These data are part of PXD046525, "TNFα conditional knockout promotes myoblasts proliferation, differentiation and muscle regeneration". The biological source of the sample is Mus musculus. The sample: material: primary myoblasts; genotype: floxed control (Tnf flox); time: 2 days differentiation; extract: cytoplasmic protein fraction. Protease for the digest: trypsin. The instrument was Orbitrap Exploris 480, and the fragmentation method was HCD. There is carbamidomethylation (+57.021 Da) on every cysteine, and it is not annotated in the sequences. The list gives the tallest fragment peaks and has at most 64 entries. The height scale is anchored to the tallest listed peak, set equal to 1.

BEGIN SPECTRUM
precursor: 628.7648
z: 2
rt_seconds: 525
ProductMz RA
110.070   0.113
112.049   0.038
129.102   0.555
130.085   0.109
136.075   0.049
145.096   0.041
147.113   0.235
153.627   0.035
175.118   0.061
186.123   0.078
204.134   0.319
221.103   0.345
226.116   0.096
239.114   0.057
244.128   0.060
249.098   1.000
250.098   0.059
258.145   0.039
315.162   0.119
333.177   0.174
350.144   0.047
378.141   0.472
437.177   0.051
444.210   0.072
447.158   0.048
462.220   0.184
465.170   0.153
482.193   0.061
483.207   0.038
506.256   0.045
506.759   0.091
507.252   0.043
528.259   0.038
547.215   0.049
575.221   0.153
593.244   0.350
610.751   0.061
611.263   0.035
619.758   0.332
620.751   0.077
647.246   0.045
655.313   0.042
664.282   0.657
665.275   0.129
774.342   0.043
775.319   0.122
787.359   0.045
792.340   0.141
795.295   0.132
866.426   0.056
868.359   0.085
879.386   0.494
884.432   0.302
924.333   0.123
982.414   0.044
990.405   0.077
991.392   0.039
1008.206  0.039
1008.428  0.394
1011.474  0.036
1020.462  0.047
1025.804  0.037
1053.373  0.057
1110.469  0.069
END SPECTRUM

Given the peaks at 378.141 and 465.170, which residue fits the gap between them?
Spacing 87.029 -> serine (S), residue mass 87.032.

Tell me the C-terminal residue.
Lysine (K).

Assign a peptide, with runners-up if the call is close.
{"(-17.03)-QHESQAMEEGK": 0.99}

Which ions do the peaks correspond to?
110.070,imm H
129.102,y1-H2O
130.085,y1-NH3
147.113,y1
186.123,y2-H2O
204.134,y2
221.103,a2
249.098,b2
315.162,y3-H2O
333.177,y3
350.144,a3
378.141,b3
437.177,a4
444.210,y4-H2O
447.158,b4-H2O
462.220,y4
465.170,b4
575.221,b5-H2O
619.758,parent-H2O 2+
647.246,b6-NH3
774.342,y7-H2O
775.319,y7-NH3
879.386,y8
991.392,y9-NH3
1008.428,y9

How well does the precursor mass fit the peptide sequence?
m/z calculated: 628.7642. Resulting error: +0.9 ppm.

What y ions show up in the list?
y1, y2, y3, y4, y8 and y9.

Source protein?
Peptidyl-prolyl cis-trans isomerase FKBP5 (Fkbp5, Q64378), residues 441 to 451.